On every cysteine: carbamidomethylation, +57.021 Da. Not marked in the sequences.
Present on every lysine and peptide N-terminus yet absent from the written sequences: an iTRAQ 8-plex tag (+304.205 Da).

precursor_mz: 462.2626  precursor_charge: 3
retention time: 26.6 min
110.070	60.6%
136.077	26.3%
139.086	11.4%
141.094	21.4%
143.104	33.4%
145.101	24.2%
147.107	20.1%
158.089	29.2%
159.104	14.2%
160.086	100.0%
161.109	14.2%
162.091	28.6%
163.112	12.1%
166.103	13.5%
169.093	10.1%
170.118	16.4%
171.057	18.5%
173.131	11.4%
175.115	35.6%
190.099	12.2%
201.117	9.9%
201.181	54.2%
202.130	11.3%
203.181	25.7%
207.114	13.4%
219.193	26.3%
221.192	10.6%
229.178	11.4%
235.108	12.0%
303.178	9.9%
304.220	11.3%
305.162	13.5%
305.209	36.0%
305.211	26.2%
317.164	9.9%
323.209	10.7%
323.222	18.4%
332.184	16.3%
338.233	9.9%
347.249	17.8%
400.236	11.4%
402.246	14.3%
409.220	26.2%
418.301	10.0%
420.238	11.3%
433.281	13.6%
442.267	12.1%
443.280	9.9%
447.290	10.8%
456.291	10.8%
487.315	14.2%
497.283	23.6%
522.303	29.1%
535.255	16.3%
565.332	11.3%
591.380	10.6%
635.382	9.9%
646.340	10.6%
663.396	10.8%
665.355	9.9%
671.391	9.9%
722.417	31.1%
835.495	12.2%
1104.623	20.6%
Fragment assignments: 409.220 (y3 +SFR), 522.303 (y4 +L), 635.382 (y5 +L), 722.417 (y6 +S), 332.184 (b3^2 +RSD), 305.162 (y2-NH3), 646.340 (b3-NH3), 305.211 (cleaved tag)
Ranking:
1. RSDSLLSFR | 0.90
Mods: only the fixed ones
Chemical formula: C53[13C]7H101N18[15N]O18
Monoisotopic mass: 1383.7777 Da
Explained intensity: 13%
Bond coverage: 4 of 8
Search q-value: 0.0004
Protein: Cdc42 effector protein 1 (Cdc42ep1, Q91W92)
Observed mass: 1383.766 Da

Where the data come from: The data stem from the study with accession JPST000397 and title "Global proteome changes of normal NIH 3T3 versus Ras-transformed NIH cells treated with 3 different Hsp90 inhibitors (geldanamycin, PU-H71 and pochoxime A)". Organism(s): Mus musculus. Conditions of this sample: material: cultured fibroblast cells; time: 24 h treatment; medium: DMEM with 10% fetal bovine serum; mixed in run: normal NIH-3T3 and Ras-transformed NIH-3T3 cells treated with vehicle (DMSO), geldanamycin, PU-H71 or pochoxime A. Protein cleavage by trypsin. The measurements were made on TripleTOF 5600.